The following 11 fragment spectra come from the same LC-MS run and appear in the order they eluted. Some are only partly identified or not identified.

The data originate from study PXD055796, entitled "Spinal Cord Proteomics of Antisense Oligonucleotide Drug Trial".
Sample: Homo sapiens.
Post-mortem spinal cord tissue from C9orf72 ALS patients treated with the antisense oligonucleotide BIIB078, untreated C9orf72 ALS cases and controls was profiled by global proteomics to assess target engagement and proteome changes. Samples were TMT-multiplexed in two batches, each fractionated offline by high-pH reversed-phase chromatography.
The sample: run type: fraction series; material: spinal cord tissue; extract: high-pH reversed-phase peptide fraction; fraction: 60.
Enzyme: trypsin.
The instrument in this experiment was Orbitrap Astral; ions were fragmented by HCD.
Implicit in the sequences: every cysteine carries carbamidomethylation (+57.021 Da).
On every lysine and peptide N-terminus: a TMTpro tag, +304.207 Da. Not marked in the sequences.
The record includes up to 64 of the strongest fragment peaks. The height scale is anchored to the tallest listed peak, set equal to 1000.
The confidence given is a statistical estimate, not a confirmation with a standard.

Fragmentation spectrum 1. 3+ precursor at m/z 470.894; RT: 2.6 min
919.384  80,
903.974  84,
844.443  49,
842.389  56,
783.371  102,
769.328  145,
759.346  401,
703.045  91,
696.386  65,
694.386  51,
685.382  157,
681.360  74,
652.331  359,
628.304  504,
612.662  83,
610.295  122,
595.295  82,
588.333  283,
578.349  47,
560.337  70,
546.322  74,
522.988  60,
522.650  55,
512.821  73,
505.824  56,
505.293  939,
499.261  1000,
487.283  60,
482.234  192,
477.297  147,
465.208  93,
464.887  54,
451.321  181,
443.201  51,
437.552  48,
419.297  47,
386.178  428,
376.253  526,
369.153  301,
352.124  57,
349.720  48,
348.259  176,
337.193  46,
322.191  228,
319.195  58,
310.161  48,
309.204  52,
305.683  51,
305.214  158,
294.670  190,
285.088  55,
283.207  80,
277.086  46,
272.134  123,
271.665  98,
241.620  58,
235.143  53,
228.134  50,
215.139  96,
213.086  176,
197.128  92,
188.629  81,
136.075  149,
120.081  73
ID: AEM[Oxidation]MELND[Dehydrated]R (prob. 85%)
Molecular formula: C51[13C]7H96N14[15N]2O20S2
Share of listed intensity explained: 63%
From protein: Glial fibrillary acidic protein (GFAP, P14136)
Taxon: Homo sapiens
Annotated peaks:
  228.13 internal-LN
  241.62 y4-NH3 2+
  272.13 y2
  277.09 internal-EM[Oxidation]
  305.21 whole tag
  348.26 a1
  369.15 y3-NH3
  376.25 b1
  386.18 y3
  464.89 parent-H2O 3+
  477.30 a2
  482.23 y4-NH3
  487.28 b2-H2O
  499.26 y4
  505.29 b2
  588.33 b3-CH4SO
  610.30 y5-H2O
  628.30 y5
  652.33 b3
  759.35 y6
  783.37 b4

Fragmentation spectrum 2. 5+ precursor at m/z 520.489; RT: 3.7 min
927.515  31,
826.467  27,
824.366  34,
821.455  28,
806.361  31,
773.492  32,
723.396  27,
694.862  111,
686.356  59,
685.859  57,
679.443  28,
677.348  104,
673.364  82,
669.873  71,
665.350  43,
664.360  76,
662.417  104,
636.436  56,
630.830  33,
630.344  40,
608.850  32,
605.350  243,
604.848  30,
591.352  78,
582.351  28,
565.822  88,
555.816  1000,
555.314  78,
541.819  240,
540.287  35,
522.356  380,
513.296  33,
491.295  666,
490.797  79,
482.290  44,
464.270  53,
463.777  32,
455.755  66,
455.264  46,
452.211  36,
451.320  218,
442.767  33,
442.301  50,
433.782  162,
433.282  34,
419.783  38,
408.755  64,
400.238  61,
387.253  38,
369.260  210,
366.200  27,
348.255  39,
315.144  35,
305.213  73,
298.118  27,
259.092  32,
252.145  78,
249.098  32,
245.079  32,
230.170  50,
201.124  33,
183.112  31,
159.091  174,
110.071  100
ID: KEDEVEEWQ[Deamidated]HRAK selected as M+1 (prob. 90%)
Molecular formula: C96[13C]21H184N24[15N]6O35
Share of listed intensity explained: 63%
From protein: Ezrin (EZR, P15311)
Taxon: Homo sapiens
Annotated peaks:
  110.07 H immonium
  159.09 W immonium
  259.09 internal-EE
  305.21 whole tag
  369.26 b1 2+
  433.78 b2 2+
  451.32 y1
  464.27 y5-NH3 2+
  482.29 b3-H2O 2+
  491.30 b3 2+
  522.36 y2
  555.82 b4 2+
  565.82 y6 2+
  605.35 b5 2+
  630.34 y7 2+
  669.87 b6 2+
  685.86 y8-H2O 2+
  686.36 y8-NH3 2+
  694.86 y8 2+

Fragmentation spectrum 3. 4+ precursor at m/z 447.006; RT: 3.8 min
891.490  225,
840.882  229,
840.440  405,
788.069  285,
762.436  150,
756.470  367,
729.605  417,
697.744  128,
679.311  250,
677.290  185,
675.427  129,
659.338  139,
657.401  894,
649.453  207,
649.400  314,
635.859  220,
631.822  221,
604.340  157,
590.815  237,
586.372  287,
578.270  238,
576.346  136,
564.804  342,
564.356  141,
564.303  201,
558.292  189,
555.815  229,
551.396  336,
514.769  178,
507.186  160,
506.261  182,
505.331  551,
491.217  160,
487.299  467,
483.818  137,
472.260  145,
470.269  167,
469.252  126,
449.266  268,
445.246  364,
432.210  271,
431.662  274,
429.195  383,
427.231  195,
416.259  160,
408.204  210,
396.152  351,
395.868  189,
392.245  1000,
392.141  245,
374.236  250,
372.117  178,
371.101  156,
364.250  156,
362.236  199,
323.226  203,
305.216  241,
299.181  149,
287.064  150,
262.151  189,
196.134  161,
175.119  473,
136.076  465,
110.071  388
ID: SLQEEHVAVAQLR selected as M+1 (prob. 99%)
Molecular formula: C71[13C]7H131N21[15N]2O24
Share of listed intensity explained: 44%
From protein: Plectin (PLEC, Q15149)
Taxon: Homo sapiens
Annotated peaks:
  110.07 H immonium
  175.12 y1
  305.22 whole tag
  364.25 a1
  392.25 b1
  396.15 internal-EEH
  416.26 y3
  427.23 y11 3+
  470.27 y4-NH3
  487.30 y4
  505.33 b2
  506.26 b6-NH3 2+
  514.77 b6 2+
  564.30 b7 2+
  564.80 b7 2+ isotope
  586.37 y5
  590.82 b8-H2O 2+
  631.82 y11-NH3 2+
  657.40 y6
  756.47 y7
  762.44 b4
  891.49 b5

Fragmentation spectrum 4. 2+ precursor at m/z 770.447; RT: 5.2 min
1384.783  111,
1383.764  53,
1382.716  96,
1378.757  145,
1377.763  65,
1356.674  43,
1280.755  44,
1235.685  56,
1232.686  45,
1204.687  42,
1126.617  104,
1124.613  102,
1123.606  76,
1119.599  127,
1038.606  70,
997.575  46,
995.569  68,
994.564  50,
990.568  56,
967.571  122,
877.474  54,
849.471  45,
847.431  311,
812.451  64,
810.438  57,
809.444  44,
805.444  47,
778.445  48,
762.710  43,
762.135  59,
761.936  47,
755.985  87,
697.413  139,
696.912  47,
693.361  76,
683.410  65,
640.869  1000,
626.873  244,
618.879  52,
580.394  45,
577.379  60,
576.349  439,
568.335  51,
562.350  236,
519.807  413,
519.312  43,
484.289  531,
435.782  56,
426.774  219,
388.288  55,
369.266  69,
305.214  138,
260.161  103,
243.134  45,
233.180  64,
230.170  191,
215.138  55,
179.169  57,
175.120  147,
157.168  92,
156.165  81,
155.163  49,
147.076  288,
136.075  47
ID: KDDALELQ (prob. 95%)
Molecular formula: C55[13C]14H116N12[15N]4O22
Share of listed intensity explained: 37%
From protein: A-kinase anchor protein 12 (AKAP12, Q02952)
Taxon: Homo sapiens
Annotated peaks:
  147.08 y1
  243.13 y2-NH3
  260.16 y2
  305.21 whole tag
  519.81 b4 2+
  576.35 b5 2+
  640.87 b6 2+
  697.41 b7 2+
  761.94 parent-NH3 2+
  967.57 b3
  1038.61 b4

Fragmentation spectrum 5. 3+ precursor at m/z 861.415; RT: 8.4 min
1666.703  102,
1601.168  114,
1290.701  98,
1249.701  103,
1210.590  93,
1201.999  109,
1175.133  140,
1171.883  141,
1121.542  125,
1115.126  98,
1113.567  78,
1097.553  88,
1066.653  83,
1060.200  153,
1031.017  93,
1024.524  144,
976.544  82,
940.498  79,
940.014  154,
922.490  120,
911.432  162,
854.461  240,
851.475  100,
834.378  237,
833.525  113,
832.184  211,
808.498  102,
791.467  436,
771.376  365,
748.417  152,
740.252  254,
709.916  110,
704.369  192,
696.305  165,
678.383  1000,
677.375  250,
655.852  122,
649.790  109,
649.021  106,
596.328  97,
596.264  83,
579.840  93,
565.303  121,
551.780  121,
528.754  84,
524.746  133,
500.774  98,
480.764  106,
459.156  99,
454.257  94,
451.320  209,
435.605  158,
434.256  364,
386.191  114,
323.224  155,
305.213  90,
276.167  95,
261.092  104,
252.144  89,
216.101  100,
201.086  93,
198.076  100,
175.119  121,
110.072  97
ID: EMLICTN[Deamidated]MEDLREQTHTR (prob. 40%) or EMLICTNMEDLREQ[Deamidated]THTR (prob. 20%)
Annotated peaks for the leading candidate:
  110.07 H immonium
  175.12 y1
  276.17 y2
  305.21 whole tag
  386.19 y6 2+
  434.26 b1
  565.30 b2
  678.38 b3
  771.38 y6
  791.47 b4

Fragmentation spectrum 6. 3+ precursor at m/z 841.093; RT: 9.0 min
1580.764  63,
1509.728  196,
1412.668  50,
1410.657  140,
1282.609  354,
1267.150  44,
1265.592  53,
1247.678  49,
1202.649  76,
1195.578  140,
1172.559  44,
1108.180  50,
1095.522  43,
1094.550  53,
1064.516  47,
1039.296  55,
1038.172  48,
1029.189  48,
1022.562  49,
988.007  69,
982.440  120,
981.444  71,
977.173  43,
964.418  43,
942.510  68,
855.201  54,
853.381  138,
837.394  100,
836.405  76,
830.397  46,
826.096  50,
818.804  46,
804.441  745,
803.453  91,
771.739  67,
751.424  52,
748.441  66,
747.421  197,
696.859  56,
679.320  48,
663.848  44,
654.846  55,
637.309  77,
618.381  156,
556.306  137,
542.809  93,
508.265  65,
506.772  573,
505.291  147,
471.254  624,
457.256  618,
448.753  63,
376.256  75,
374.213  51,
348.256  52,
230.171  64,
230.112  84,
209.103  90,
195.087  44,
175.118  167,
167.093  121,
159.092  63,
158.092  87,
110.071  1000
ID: AQ[Deamidated]LEGHAVQSTLQSEEWFR (prob. 99%)
Molecular formula: C105[13C]7H170N28[15N]2O36
Share of listed intensity explained: 69%
From protein: Neurofilament heavy polypeptide (NEFH, P12036)
Taxon: Homo sapiens
Annotated peaks:
  110.07 H immonium
  158.09 y1-NH3
  159.09 W immonium
  167.09 internal-GH-CO
  175.12 y1
  195.09 internal-GH
  209.10 internal-HA
  348.26 a1
  376.26 b1
  471.25 b6 2+
  505.29 b2
  506.77 b7 2+
  508.27 y3
  556.31 b8 2+
  618.38 b3
  637.31 y4
  654.85 b10-H2O 2+
  663.85 b10 2+
  747.42 b4
  804.44 b5
  853.38 y6
  964.42 y7-NH3
  981.44 y7
  1064.52 y18-H2O 2+
  1195.58 y9
  1265.59 y10-NH3
  1282.61 y10
  1410.66 y11
  1509.73 y12
  1580.76 y13

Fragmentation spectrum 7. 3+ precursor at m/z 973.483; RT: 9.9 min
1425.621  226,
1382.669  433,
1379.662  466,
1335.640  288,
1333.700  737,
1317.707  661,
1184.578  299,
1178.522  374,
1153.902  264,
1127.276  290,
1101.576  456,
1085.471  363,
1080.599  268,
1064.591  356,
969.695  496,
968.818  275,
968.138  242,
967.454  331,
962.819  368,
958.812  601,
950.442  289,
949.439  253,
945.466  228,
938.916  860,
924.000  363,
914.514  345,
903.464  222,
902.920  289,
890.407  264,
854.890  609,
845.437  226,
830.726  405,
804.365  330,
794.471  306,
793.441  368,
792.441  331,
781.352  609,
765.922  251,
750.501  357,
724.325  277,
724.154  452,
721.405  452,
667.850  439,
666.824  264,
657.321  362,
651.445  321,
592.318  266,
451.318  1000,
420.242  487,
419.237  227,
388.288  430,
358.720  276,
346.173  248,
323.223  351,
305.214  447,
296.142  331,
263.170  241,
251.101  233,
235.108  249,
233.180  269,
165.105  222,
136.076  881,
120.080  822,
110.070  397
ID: DGSCGVSYVVQEPGDYEVSIK and a sodium ion in place of a proton (+21.982 Da), position not fixed by the fragments (prob. 40%)
Annotated peaks:
  136.08 Y immonium
  305.21 whole tag
  420.24 b1
  451.32 y1
  651.45 y3
  724.33 b4
  750.50 y4
  781.35 b5
  845.44 y12 2+
  949.44 b7-H2O
  950.44 b7-H2O isotope
  967.45 b7
  1333.70 y9

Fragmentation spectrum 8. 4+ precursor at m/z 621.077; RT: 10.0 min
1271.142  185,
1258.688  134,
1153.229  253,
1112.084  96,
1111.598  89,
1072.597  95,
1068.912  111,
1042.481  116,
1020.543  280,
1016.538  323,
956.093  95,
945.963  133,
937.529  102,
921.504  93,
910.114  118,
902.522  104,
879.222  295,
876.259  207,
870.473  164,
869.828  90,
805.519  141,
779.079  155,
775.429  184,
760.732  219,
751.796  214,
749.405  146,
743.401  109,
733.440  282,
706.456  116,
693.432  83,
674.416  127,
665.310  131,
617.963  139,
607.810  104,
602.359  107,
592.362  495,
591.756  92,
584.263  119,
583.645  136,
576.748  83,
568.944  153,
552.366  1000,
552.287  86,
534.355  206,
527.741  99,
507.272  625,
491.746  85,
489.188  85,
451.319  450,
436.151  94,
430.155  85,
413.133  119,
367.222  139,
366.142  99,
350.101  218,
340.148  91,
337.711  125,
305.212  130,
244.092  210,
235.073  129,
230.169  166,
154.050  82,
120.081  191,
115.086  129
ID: none found

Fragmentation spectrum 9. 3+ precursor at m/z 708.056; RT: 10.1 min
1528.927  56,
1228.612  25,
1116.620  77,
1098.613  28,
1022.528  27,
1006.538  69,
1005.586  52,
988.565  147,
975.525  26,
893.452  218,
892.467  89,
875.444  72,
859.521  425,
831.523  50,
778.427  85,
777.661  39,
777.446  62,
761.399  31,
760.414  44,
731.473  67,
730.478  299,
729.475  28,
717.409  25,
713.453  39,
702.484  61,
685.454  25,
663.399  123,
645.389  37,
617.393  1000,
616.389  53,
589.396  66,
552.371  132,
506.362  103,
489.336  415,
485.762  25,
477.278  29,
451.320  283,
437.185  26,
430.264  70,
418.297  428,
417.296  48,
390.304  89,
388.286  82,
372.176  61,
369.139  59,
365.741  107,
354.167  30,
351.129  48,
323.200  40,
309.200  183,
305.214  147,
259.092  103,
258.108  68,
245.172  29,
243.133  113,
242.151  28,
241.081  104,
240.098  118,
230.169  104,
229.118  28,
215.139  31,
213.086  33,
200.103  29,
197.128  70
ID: IAQLEEQLDN[Ammonia-loss]ETK (prob. 75%)
Annotated peaks:
  200.10 internal-AQ
  215.14 internal-LE-CO
  229.12 internal-LD
  240.10 internal-EQ-H2O
  241.08 internal-EE-H2O
  242.15 internal-QL
  243.13 internal-LE
  258.11 internal-EQ
  259.09 internal-EE
  305.21 whole tag
  354.17 internal-LEE-H2O
  372.18 internal-LEE
  390.30 a1
  418.30 b1
  451.32 y1
  489.34 b2
  552.37 y2
  589.40 a3
  617.39 b3
  663.40 y3-H2O
  702.48 a4
  713.45 b4-NH3
  730.48 b4
  760.41 y4-H2O
  761.40 y4-NH3
  778.43 y4
  831.52 a5
  859.52 b5
  875.44 y5-H2O
  893.45 y5
  988.57 b6
  1006.54 y6
  1098.61 b7-H2O
  1116.62 b7

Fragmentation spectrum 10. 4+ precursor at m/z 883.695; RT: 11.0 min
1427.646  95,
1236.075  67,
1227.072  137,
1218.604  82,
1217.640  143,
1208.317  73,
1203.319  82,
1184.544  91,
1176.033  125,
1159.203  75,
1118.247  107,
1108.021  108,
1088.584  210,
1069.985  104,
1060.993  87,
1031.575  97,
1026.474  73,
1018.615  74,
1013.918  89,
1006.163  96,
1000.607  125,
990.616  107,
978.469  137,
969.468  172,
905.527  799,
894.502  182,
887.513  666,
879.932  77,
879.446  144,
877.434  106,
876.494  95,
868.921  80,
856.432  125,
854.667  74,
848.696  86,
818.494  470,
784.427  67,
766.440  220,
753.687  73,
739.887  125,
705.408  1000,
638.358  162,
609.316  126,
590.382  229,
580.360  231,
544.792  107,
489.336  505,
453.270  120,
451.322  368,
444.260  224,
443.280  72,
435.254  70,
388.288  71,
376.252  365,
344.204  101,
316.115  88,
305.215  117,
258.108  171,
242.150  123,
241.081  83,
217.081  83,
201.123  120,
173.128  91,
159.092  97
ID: AITDLSLQETSADEMTFREGHQWEK selected as M+1 (prob. 60%) or AITDLSLQ[Deamidated]ETSADEMTFREGHQWEK (prob. 35%)
From protein: Ermin (ERMN, Q8TAM6)
Taxon: Homo sapiens
Annotated peaks for the leading candidate:
  159.09 W immonium
  173.13 internal-LS-CO
  201.12 internal-LS
  217.08 internal-TD
  242.15 internal-LQ
  258.11 internal-QE
  305.22 whole tag
  316.12 internal-ADE
  376.25 b1
  451.32 y1
  489.34 b2
  544.79 y6 2+
  580.36 y2
  590.38 b3
  609.32 y7 2+
  705.41 b4
  766.44 y3
  818.49 b5
  876.49 y4-H2O
  887.51 b6-H2O
  894.50 y4
  905.53 b6
  990.62 a7
  1000.61 b7-H2O
  1018.62 b7
  1031.58 y5
  1088.58 y6
  1184.54 y17-NH3 2+
  1217.64 y7

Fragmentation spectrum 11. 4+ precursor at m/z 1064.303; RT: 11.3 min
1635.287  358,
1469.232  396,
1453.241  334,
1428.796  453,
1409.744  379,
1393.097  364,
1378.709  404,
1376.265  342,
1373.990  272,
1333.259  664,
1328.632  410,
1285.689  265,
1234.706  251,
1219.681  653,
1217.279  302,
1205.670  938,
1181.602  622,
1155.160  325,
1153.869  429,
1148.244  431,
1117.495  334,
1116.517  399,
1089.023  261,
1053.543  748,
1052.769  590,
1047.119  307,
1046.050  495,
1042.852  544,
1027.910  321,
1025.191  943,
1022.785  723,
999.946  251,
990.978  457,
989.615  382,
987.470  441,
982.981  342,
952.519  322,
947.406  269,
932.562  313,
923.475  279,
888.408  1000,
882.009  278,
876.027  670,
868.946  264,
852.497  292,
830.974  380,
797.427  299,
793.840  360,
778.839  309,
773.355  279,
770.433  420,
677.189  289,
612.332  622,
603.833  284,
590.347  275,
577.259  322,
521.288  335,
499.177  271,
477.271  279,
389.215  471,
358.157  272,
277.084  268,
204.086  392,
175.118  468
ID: GSYM[Oxidation]EVEDN[Deamidated]RSQVETDDLILKPGVVHVIDVDR selected as M+1 (prob. 75%) or GSYM[Oxidation]EVEDNRSQ[Deamidated]VETDDLILKPGVVHVIDVDR selected as M+1 (prob. 10%) or GSYM[Oxidation]EVEDNRSQVETDDLILKPGVVHVIDVDR selected as M+2 (prob. 5%)
From protein: Aquaporin-4 (AQP4, P55087)
Taxon: Homo sapiens
Annotated peaks for the leading candidate:
  175.12 y1
  358.16 internal-EVE
  389.22 y3
  612.33 b3
  876.03 y13 2+
  888.41 b5
  923.48 b6-CH4SO
  932.56 y14 2+
  952.52 y8
  987.47 b6
  1116.52 b7
  1205.67 y11
  1376.27 y22 2+